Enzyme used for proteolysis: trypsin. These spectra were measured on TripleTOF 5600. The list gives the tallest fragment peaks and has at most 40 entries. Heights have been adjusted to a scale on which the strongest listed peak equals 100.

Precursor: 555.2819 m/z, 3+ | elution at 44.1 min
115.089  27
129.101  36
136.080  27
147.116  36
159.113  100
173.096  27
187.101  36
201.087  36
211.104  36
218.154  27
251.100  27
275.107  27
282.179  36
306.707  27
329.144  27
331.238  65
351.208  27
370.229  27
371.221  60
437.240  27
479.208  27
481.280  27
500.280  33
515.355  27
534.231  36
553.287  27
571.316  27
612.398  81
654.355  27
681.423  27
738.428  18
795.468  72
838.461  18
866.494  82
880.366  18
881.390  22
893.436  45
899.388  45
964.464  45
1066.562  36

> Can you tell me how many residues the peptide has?
Length: 17 residues.

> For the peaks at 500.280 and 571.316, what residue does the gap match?
That is a gap of 71.036, so it matches alanine (A) (residue mass 71.037).

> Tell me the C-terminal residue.
K, that is, lysine.

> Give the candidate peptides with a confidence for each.
SVIAEAEAGGS(ph)PALIAK
Confidence in the match: firm

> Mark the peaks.
y1+ at 147.116 | a2+ at 159.113 | int AE at 201.087 | y2+ at 218.154 | b3-H2O+ at 282.179 | y6++ at 306.707 | int AEAG at 329.144 | y3+ at 331.238 | b5+ at 500.280 | y5+ at 515.355 | b6-H2O+ at 553.287 | b6+ at 571.316 | y6+ at 612.398 | y7-H3PO4+ at 681.423 | y9-H3PO4+ at 795.468 | y10-H3PO4+ at 866.494 | y9+ at 893.436

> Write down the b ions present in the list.
b5 and b6.

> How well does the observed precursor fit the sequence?
The calculated m/z comes out at 555.2816, for an error of +0.5 ppm.

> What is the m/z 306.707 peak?
The signal at m/z 306.707 corresponds to y6++, namely the last 6 residues (PALIAK), charge 2+.

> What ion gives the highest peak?
Peak at m/z 159.113, assigned a2+: the first 2 residues (SV), charge 1+, minus CO.